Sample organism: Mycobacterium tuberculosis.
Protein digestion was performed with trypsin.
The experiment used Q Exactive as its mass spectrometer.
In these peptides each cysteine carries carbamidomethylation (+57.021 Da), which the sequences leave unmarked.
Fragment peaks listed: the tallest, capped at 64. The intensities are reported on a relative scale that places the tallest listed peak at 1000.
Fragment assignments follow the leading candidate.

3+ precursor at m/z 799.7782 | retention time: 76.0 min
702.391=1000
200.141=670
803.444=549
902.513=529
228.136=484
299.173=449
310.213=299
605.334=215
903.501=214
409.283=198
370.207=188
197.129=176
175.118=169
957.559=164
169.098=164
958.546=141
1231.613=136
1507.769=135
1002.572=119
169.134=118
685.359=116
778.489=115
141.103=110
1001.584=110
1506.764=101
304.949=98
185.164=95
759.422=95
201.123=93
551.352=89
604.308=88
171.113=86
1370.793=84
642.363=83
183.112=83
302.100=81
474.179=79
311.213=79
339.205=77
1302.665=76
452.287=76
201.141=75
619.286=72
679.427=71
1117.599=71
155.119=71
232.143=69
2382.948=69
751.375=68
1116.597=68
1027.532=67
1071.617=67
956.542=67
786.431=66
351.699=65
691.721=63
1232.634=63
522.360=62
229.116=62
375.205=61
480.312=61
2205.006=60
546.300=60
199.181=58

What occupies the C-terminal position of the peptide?
R, that is, arginine.

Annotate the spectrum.
141.103 int. AP-28
169.098 int. AP
169.134 int. PV-28
171.113 int. IG
175.118 y1
183.112 int. VT-18
197.129 int. PV
200.141 a2
201.123 int. VT
228.136 b2
232.143 y2
299.173 b3
302.100 int. ADD
310.213 int. PVL
339.205 int. AAPV
351.699 y6^2
370.207 b4
409.283 int. PVLV
605.334 y5
679.427 b7
685.359 y6-17
702.391 y6
778.489 b8
803.444 y7
902.513 y8
1001.584 y9
1116.597 y10
1117.599 y10 M+1
1231.613 y11
1302.665 y12
1506.764 y14
1507.769 y14 M+1

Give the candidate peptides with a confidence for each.
NIAAPVLVIGFADDVVTPPYLGR
ID confidence: 0.99